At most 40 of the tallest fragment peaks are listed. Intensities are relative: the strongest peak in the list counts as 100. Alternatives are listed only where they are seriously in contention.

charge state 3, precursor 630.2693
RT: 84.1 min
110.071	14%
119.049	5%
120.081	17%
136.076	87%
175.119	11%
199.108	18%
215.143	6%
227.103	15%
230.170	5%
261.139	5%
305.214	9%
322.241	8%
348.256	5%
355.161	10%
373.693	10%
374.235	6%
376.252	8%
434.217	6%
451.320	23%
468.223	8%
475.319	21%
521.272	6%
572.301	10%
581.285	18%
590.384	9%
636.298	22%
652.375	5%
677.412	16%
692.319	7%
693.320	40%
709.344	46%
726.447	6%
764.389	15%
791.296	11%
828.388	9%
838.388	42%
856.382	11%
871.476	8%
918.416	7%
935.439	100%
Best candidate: (tmtpro)-S(ph)M(ox)DGYPEQFC(cam)VR
Est. probability: 99%
PTMs: a TMTpro tag on the N-terminus, phosphorylation on S1, oxidation on M2 and carbamidomethylation on C10
Calculated mass: 1887.7857 Da
Precursor error: +0.2 ppm
Explained intensity: 72%
Backbone bonds with an ion: 7 of 11
Order taken from the database: S1-G4, C10-V11
Fragment ions: 935.44 y7 | 136.08 Y immonium | 709.34 y5 | 838.39 y6 | 693.32 b4-H3PO4 | 636.30 b3-H3PO4 | 199.11 int. PE-CO | 581.29 y4 | 120.08 F immonium | 227.10 int. PE | 791.30 b4 | 175.12 y1 | 856.38 b5-H3PO4 | 355.16 int. PEQ | 305.21 intact tag | 468.22 y7^2+ | 918.42 y7-NH3 | 692.32 y5-NH3 | 434.22 y3 | 521.27 b2-H3PO4

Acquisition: Sample from Rattus norvegicus. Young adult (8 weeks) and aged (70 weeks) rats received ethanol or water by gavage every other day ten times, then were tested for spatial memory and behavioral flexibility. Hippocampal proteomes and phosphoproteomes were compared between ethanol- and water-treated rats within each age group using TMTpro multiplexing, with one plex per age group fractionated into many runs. Experimental condition: material: hippocampus; time: young adult (8 weeks old at start); extract: phosphopeptide enrichment; tmt mix: ethanol gavage and water gavage rats; fraction: 10. Cleavage enzyme: trypsin. Measurements were performed with Q Exactive HF as the instrument.